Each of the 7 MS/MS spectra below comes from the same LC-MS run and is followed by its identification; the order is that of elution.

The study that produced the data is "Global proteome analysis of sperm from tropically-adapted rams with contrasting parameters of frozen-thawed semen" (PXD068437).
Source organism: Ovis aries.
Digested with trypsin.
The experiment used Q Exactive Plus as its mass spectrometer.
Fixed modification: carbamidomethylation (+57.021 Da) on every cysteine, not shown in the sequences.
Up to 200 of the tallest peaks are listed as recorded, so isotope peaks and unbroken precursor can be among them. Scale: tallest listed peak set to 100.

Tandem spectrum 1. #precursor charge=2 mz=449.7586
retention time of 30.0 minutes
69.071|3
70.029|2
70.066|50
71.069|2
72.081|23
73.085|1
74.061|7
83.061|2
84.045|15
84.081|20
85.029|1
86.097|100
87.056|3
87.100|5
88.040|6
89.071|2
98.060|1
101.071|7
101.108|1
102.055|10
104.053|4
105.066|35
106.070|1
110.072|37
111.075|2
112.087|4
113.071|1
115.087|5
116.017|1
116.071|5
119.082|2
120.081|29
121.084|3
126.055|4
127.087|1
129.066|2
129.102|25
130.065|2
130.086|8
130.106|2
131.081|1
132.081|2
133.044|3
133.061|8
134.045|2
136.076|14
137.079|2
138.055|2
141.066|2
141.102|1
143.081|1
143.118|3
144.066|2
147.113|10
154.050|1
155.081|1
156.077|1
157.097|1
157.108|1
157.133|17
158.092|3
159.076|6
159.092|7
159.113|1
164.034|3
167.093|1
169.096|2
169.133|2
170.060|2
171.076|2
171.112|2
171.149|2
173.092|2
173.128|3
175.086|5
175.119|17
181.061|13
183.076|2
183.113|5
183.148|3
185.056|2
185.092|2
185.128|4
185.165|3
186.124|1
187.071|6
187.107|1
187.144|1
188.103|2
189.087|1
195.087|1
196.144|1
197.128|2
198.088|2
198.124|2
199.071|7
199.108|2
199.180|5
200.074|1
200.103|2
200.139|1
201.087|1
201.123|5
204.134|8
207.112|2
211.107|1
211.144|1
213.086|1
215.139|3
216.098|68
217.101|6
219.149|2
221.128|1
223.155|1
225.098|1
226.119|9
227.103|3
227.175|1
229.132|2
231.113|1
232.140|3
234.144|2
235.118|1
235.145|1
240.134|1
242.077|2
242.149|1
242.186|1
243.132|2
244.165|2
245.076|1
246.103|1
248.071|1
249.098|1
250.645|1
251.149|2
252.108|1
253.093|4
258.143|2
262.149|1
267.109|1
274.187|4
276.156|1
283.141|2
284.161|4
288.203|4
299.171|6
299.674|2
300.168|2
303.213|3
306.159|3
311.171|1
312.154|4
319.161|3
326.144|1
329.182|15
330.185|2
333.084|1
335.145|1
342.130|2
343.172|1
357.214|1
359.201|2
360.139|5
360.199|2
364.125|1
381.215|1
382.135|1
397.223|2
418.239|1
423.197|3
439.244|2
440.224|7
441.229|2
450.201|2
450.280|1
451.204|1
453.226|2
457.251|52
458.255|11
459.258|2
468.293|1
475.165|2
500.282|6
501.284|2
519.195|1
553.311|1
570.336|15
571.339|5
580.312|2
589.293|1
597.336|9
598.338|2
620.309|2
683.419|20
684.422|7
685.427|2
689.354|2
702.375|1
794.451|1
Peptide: SQLLPQGR 0.99
Elemental formula: C38H67N13O12
Intensity explained: 45%
Bonds covered: 6 of 7
Peak assignments: P immonium = 70.07, P immonium iso1 = 71.07, Q-NH3 immonium = 84.05, L/I immonium = 86.10, L/I immonium iso1 = 87.10, Q immonium = 101.07, R-NH3 immonium = 112.09, y1-H2O = 157.11, y1-NH3 = 158.09, y1 = 175.12, int. LP-CO = 183.15, a2 = 188.10, b2-H2O = 198.09, int. PQ-CO = 198.12, b2-NH3 = 199.07, int. LL-CO = 199.18, b2-NH3 iso1 = 200.07, int. LP = 211.14, b2 = 216.10, b2 iso1 = 217.10, int. PQ = 226.12, int. LL = 227.18, y4^2+ = 229.13, y2 = 232.14, int. QL = 242.15, int. PQG = 283.14, b3-H2O = 311.17, b3-NH3 = 312.15, b3 = 329.18, b3 iso1 = 330.19, y3-NH3 = 343.17, y3 = 360.20, y4-H2O = 439.24, y4-NH3 = 440.22, y4-NH3 iso1 = 441.23, y4 = 457.25, y4 iso1 = 458.26, y4 iso2 = 459.26, y5-NH3 = 553.31, y5 = 570.34, y5 iso1 = 571.34, y6 = 683.42, y6 iso1 = 684.42, y6 iso2 = 685.43, y7-NH3 = 794.45

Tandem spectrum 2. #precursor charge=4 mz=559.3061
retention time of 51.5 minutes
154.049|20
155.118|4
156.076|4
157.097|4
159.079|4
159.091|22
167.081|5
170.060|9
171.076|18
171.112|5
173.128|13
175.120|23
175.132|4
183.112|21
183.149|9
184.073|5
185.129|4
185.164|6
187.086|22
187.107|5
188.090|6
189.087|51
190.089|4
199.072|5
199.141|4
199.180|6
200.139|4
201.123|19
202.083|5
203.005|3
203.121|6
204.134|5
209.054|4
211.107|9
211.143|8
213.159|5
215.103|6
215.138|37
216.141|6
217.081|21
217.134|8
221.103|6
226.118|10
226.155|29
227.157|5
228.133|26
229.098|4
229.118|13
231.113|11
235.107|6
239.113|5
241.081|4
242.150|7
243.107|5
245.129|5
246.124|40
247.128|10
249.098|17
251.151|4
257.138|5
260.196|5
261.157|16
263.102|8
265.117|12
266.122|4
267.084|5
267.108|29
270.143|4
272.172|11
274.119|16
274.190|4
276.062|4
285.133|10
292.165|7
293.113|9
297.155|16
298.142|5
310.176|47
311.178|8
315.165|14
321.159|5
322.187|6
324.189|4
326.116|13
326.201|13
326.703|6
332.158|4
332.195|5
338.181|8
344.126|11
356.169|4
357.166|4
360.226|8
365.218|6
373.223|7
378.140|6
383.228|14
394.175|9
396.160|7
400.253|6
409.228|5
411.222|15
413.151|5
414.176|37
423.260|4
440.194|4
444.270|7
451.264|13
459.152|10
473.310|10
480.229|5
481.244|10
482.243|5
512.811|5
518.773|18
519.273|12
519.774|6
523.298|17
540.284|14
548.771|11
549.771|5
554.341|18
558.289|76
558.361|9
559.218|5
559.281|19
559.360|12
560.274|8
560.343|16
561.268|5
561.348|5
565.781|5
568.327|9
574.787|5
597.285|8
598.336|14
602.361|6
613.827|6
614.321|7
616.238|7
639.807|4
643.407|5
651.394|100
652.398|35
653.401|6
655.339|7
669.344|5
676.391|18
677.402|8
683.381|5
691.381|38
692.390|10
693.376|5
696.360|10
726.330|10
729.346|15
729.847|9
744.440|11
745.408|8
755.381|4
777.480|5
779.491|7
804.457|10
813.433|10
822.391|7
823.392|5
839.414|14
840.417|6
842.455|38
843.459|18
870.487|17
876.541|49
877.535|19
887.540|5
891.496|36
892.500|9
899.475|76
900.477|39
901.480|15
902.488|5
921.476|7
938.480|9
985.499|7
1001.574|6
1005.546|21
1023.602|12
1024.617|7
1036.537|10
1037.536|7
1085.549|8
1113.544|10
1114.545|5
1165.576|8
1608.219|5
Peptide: SWNQQHFALVFPKPPRPGK 0.90
Elemental formula: C106H156N30O24
Intensity explained: 15%
Bonds covered: 7 of 18
Peak assignments: W immonium = 159.09, y2-NH3 = 187.11, y2 = 204.13, a2 = 246.12, a2 iso1 = 247.13, b2 = 274.12, y6^2+ = 326.20, y6^2+ iso1 = 326.70, y5 = 554.34, y6 = 651.39, y6 iso1 = 652.40, y6 iso2 = 653.40, y7 = 779.49, y8 = 876.54, y9 = 1023.60
Probable co-eluting peptide: SEYEEHGPFFLYR, charge 3, m/z 558.59; its peaks: y1 = 175.12, b2 = 217.08, y2 = 338.18, y3 = 451.26, y4 = 598.34, y5 = 745.41, y6 = 842.46, y7 = 899.48, y8 = 1036.54, y9 = 1165.58

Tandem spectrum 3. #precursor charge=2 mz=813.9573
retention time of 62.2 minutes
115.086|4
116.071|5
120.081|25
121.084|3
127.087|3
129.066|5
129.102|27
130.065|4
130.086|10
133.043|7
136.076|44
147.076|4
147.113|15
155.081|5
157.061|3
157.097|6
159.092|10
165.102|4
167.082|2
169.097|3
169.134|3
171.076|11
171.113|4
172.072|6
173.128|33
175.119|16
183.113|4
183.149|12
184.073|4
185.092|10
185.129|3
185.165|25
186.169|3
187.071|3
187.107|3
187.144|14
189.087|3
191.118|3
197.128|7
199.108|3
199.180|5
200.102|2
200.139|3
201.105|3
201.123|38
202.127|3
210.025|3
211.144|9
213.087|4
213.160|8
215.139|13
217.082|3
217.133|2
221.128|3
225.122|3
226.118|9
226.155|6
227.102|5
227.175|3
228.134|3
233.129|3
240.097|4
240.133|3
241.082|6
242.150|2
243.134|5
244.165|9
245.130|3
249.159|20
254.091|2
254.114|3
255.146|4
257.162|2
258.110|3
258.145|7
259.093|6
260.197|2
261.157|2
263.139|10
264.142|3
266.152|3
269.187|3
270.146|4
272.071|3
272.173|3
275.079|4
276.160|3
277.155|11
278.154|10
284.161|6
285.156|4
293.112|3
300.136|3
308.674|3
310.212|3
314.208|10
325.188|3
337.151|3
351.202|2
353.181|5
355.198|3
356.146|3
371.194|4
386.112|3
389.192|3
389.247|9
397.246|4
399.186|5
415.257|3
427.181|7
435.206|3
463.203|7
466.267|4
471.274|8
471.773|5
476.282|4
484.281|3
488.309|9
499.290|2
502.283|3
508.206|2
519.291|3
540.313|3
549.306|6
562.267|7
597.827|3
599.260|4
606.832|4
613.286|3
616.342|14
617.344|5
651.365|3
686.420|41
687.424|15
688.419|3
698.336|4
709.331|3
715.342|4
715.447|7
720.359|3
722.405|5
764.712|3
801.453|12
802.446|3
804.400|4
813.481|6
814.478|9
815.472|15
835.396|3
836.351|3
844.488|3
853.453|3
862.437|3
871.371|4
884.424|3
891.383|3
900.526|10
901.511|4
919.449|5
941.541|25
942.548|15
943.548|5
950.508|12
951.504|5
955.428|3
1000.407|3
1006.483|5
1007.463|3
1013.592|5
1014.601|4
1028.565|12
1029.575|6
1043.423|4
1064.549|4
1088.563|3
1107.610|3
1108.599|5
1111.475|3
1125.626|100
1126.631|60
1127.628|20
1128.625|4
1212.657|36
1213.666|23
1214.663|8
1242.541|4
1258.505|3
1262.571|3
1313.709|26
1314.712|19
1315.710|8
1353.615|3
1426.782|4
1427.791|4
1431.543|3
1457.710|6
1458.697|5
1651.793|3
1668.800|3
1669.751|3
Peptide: SLLTSPSPENLVLTR 0.99
Elemental formula: C71H123N19O24
Intensity explained: 37%
Bonds covered: 10 of 14
Peak assignments: a2 = 173.13, y1 = 175.12, b2-H2O = 183.11, b2 = 201.12, b2 iso1 = 202.13, b3 = 314.21, y3 = 389.25, b4-H2O = 397.25, b4 = 415.26, y8^2+ = 471.27, y8^2+ iso1 = 471.77, b5-H2O = 484.28, b5 = 502.28, y11-H2O^2+ = 597.83, y11^2+ = 606.83, y6 = 715.45, y7 = 844.49, y8 = 941.54, y8 iso1 = 942.55, y8 iso2 = 943.55, y9 = 1028.57, y9 iso1 = 1029.58, y10-H2O = 1107.61, y10-NH3 = 1108.60, y10 = 1125.63, y10 iso1 = 1126.63, y10 iso2 = 1127.63, y10 iso3 = 1128.63, y11 = 1212.66, y11 iso1 = 1213.67, y11 iso2 = 1214.66, y12 = 1313.71, y12 iso1 = 1314.71, y12 iso2 = 1315.71, y13 = 1426.78, y13 iso1 = 1427.79

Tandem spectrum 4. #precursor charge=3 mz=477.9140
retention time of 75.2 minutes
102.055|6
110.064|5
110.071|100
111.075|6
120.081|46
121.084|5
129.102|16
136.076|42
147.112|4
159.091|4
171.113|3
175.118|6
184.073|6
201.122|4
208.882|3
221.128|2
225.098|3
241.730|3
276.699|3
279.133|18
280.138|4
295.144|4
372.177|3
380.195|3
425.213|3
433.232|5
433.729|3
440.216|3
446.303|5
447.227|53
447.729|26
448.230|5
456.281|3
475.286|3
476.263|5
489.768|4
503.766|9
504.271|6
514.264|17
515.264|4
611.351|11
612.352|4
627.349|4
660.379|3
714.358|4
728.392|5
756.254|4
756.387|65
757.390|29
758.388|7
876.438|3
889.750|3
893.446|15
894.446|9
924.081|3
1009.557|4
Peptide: RLEDLEHLFPY 0.99
Elemental formula: C67H98N16O19
Intensity explained: 77%
Bonds covered: 6 of 10
Peak assignments: E immonium = 102.06, H immonium = 110.07, H immonium iso1 = 111.08, F immonium = 120.08, F immonium iso1 = 121.08, Y immonium = 136.08, y2 = 279.13, y2 iso1 = 280.14, int. LEH = 380.20, b7^2+ = 447.23, b7^2+ iso1 = 447.73, b7^2+ iso2 = 448.23, b8^2+ = 503.77, b8^2+ iso1 = 504.27, b4 = 514.26, b4 iso1 = 515.26, b5 = 627.35, a6 = 728.39, b6 = 756.39, b6 iso1 = 757.39, b6 iso2 = 758.39, b7 = 893.45, b7 iso1 = 894.45

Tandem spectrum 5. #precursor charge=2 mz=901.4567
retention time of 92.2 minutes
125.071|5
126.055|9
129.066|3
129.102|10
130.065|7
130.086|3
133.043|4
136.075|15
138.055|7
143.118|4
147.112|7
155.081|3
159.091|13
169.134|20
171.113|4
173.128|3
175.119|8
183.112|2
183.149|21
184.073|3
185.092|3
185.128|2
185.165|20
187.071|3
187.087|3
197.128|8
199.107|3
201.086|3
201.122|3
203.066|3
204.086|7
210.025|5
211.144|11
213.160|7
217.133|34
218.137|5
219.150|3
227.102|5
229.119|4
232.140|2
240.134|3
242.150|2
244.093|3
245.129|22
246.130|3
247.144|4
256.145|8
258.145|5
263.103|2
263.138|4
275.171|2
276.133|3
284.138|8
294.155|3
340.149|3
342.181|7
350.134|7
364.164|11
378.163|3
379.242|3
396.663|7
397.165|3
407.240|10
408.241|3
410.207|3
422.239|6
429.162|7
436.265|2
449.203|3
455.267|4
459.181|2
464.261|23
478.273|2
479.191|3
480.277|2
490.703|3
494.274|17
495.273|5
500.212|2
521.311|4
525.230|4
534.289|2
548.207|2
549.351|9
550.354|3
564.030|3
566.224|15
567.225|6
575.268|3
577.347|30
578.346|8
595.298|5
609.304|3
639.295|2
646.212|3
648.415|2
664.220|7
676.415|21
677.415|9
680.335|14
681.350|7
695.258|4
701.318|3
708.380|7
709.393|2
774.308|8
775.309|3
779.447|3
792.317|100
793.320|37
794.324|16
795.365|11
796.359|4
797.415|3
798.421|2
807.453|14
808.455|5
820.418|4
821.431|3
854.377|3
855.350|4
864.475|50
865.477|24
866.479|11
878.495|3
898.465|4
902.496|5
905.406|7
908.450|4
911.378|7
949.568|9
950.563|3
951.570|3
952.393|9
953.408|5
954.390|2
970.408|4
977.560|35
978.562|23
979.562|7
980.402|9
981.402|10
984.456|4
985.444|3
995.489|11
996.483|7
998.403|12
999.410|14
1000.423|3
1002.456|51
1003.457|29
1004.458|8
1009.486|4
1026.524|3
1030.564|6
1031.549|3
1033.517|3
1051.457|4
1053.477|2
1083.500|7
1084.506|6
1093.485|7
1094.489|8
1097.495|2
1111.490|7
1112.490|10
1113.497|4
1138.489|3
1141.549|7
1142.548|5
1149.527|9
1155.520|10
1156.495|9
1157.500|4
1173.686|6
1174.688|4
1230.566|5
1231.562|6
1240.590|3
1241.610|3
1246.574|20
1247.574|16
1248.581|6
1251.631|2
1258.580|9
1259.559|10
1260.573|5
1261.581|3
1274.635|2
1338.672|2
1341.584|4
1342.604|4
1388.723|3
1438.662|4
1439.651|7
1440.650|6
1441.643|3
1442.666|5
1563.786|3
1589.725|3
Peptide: LVSDFVDQTFEVFQK 0.90
Elemental formula: C84H124N18O26
Intensity explained: 6%
Bonds covered: 9 of 14
Peak assignments: y1-H2O = 129.10, y1-NH3 = 130.09, y1 = 147.11, a2 = 185.17, b2 = 213.16, y2-NH3 = 258.15, y2 = 275.17, y3 = 422.24, y4 = 521.31, y6 = 797.42, y6 iso1 = 798.42, y7 = 898.47, y8 = 1026.52, y9 = 1141.55, y9 iso1 = 1142.55

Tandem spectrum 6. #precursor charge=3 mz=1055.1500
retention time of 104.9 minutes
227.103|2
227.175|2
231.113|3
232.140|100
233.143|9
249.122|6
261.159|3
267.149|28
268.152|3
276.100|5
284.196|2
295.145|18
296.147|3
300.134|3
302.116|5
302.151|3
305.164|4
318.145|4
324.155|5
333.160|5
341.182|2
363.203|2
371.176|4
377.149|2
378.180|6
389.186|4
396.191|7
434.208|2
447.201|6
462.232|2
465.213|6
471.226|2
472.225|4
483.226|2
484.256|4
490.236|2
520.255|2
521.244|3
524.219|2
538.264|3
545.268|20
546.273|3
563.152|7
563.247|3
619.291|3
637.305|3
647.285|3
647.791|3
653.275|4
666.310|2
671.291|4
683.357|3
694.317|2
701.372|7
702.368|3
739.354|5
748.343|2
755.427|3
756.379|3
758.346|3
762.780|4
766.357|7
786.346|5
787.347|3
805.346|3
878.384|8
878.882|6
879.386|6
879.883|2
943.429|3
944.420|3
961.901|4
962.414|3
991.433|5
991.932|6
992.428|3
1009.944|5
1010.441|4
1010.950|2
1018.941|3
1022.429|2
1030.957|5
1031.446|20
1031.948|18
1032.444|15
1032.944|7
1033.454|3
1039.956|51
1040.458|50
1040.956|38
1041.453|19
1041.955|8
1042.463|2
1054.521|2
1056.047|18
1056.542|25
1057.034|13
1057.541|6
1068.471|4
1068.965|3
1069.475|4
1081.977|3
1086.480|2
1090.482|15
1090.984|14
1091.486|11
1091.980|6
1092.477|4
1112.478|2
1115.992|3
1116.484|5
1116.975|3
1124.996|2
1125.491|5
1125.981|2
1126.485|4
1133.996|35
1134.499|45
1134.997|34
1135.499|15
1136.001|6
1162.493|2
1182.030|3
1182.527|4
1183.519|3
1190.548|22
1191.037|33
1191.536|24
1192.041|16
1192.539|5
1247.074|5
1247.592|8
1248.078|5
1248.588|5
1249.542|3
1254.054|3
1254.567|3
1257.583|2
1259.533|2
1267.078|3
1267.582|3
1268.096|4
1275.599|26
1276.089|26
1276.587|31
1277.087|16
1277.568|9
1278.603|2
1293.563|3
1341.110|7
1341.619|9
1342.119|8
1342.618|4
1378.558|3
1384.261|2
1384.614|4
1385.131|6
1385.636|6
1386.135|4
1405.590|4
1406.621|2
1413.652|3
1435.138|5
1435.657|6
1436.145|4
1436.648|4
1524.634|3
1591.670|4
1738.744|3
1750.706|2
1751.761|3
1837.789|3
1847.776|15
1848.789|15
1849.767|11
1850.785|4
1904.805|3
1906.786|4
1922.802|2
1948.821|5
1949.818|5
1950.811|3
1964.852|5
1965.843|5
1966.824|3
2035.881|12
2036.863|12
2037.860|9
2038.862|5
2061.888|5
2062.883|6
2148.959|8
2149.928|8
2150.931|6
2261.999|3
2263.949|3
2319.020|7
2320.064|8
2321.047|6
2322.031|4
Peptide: FFTSMGLLSTPPEFWENSMMERPTDGR 0.99
Elemental formula: C140H207N35O43S3
Intensity explained: 62%
Bonds covered: 15 of 26
Peak assignments: int. PE = 227.10, int. LL = 227.18, int. FT-H2O = 231.11, y2 = 232.14, y2 iso1 = 233.14, int. FT = 249.12, a2 = 267.15, a2 iso1 = 268.15, int. SMG = 276.10, int. GLL = 284.20, b2 = 295.15, b2 iso1 = 296.15, int. MGL = 302.15, int. PPE = 324.16, int. TSMG = 377.15, b3-H2O = 378.18, int. SMGL = 389.19, b3 = 396.19, b4-H2O = 465.21, int. PPEF = 471.23, y8-H2O^2+ = 472.23, b4 = 483.23, y5 = 545.27, y5 iso1 = 546.27, y11^2+ = 647.29, y11^2+ iso1 = 647.79, b6-H2O = 653.28, b6 = 671.29, y6-H2O = 683.36, y6 = 701.37, b7-H2O = 766.36, int. PPEFWE = 786.35, int. PPEFWE iso1 = 787.35, y14^2+ = 878.38, y14^2+ iso1 = 878.88, y14^2+ iso2 = 879.39, y14^2+ iso3 = 879.88, y8-H2O = 943.43, y8-NH3 = 944.42, y16^2+ = 991.43, y16^2+ iso1 = 991.93, y16^2+ iso2 = 992.43, y17-H2O^2+ = 1030.96, y17-NH3^2+ = 1031.45, y17-NH3^2+ iso1 = 1031.95, y17-NH3^2+ iso2 = 1032.44, y17-NH3^2+ iso3 = 1032.94, y17^2+ = 1039.96, y17^2+ iso1 = 1040.46, y17^2+ iso2 = 1040.96, y17^2+ iso3 = 1041.45, y18-NH3^2+ = 1081.98, y18^2+ = 1090.48, y18^2+ iso1 = 1090.98, y18^2+ iso2 = 1091.49, y18^2+ iso3 = 1091.98, y19-H2O^2+ = 1125.00, y19-NH3^2+ = 1125.49, y19^2+ = 1134.00, y19^2+ iso1 = 1134.50, y19^2+ iso2 = 1135.00, y19^2+ iso3 = 1135.50, y10-NH3 = 1162.49, y20-NH3^2+ = 1182.03, y20-NH3^2+ iso1 = 1182.53, y20^2+ = 1190.55, y21^2+ = 1247.07, y22-NH3^2+ = 1267.08, y22-NH3^2+ iso1 = 1267.58, y22^2+ = 1275.60, y22^2+ iso1 = 1276.09, y22^2+ iso2 = 1276.59, y22^2+ iso3 = 1277.09, y11 = 1293.56, y23^2+ = 1341.11, y23^2+ iso1 = 1341.62, y23^2+ iso2 = 1342.12, y23^2+ iso3 = 1342.62, y24^2+ = 1384.61, y12-NH3 = 1405.59, y25^2+ = 1435.14, y13-NH3 = 1591.67, y14-NH3 = 1738.74, y16-NH3 = 1964.85, y16-NH3 iso1 = 1965.84, y17-NH3 = 2061.89, y17-NH3 iso1 = 2062.88

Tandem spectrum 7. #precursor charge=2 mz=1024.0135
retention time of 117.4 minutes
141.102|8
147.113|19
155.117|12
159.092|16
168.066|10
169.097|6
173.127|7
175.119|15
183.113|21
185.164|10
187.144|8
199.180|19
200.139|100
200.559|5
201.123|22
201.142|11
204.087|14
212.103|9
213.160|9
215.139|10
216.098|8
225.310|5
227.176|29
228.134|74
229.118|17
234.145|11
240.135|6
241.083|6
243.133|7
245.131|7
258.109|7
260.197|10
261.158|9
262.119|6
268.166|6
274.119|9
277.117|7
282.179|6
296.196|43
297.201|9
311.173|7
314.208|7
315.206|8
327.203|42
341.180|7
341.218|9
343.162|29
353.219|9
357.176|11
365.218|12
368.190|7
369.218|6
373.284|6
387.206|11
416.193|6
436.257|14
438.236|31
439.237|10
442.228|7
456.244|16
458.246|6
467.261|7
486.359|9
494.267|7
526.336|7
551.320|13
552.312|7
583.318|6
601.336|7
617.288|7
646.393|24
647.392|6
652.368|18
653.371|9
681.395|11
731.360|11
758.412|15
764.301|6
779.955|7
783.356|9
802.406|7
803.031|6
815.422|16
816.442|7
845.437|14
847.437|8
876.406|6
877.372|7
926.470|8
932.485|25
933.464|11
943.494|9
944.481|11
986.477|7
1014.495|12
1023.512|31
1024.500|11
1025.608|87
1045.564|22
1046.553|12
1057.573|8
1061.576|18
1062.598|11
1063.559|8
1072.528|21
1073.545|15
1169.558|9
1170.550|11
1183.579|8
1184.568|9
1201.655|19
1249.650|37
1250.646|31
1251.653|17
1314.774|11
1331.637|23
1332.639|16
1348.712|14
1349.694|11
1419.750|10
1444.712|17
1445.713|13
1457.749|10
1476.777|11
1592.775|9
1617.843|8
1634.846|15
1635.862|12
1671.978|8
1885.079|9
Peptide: NLVEFLMQEQYTLGFSK 0.99
Elemental formula: C94H143N21O28S
Intensity explained: 27%
Bonds covered: 14 of 16
Peak assignments: y1 = 147.11, a2 = 200.14, a2 iso1 = 201.14, b2 = 228.13, y2 = 234.15, b3 = 327.20, y4 = 438.24, y4 iso1 = 439.24, b4 = 456.24, y5 = 551.32, y6 = 652.37, y6 iso1 = 653.37, y7 = 815.42, b7 = 847.44, y8-NH3 = 926.47, y8 = 943.49, y9 = 1072.53, y11 = 1331.64, y11 iso1 = 1332.64, y12 = 1444.71, y12 iso1 = 1445.71, b13-NH3 = 1592.78
Probable co-eluting peptide: VTIVGTGAVGMACAICILLK, charge 2, m/z 1024.06; its peaks: b2 = 201.12, y2 = 260.20, b3 = 314.21, y5 = 646.39, b12 = 1057.57, y11 = 1249.65, y12 = 1348.71, y13 = 1419.75, y14 = 1476.78, y16 = 1634.85